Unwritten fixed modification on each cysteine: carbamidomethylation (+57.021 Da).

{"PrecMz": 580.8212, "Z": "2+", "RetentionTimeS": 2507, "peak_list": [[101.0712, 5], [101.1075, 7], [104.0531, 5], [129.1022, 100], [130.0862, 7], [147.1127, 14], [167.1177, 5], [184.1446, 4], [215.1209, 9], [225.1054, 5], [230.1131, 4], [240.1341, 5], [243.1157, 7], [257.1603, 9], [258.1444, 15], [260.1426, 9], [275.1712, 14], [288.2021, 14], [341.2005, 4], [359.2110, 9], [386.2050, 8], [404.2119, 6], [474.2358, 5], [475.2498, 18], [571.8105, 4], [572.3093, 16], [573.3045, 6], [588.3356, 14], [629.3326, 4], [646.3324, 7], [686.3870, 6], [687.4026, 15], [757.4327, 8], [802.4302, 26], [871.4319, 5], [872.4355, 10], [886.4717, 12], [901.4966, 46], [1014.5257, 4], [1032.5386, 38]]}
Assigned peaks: y1 147.1127, y2 275.1712, y3 404.2119, y4 475.2498, y5 588.3356, y6 687.4026, y7 802.4302, y8 901.4966, y9 1032.5386, b2 260.1426, b3 359.2110, b4 474.2358, b5 573.3045, b6 686.3870, b7 757.4327, b8 886.4717, b9 1014.5257, y1-H2O 129.1022, y1-NH3 130.0862, y2-H2O 257.1603, y2-NH3 258.1444, y3-H2O 386.2050, b2-NH3 243.1157, b3-H2O 341.2005, a1 101.1075, parent-H2O 2+ 571.8105, parent-NH3 2+ 572.3093, immonium Q 101.0712, immonium M 104.0531
Putative peptide: KMVDVLAEQK
Confidence: 99%
Not ruled out: nothing close
Theoretical neutral mass: 1159.6271 Da
Error: +0.6 ppm
Explained intensity: 86%
Backbone bonds with an ion: 9 of 9

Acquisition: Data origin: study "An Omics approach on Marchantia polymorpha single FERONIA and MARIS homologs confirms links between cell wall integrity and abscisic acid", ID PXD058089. Species sampled: Marchantia polymorpha. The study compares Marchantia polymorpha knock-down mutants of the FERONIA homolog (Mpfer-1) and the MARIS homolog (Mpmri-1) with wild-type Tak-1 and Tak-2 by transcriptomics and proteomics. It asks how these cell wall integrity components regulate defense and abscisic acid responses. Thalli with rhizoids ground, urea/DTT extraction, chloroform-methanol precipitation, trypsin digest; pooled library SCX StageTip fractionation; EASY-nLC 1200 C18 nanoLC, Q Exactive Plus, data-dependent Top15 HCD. Sample details: run type: fraction series; material: thallus with rhizoids; pooled conditions: Tak-1, Tak-2, Mpfer-1, Mpmri-1; extract: strong cation exchange fractionation; fraction: SCX fraction 8. The protein sample was treated with trypsin for digestion. The spectra come from Q Exactive Plus, and fragmentation was by HCD.